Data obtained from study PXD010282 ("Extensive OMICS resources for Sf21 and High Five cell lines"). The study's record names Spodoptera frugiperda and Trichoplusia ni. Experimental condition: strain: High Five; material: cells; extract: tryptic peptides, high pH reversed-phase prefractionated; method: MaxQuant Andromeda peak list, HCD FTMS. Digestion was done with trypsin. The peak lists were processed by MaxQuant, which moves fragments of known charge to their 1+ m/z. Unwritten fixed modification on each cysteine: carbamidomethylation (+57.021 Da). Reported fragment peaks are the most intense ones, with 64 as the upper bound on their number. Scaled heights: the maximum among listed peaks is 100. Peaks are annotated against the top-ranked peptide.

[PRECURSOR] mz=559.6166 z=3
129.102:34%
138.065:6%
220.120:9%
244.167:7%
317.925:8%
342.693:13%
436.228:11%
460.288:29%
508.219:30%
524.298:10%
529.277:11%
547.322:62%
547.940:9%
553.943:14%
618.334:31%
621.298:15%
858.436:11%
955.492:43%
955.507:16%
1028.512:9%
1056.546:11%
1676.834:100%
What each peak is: 1676.834 = precursor; 547.322 = y5; 955.492 = y9; 508.219 = b4; 460.288 = y4; 621.298 = b5; 553.943 = precursor-NH3^3+; 342.693 = y6^2+; 1056.546 = y10; 858.436 = y8
Top hit: [+42.0106]-AEQHITPSSHSALTR
Assignment confidence: 0.99
Alternative assignments: n/a
Calculated monoisotopic mass: 1675.8278 Da
Bond coverage: 7 of 14
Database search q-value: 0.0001
Neutral mass: 1675.828 Da
Order taken from the database: A1-H4, A12-R15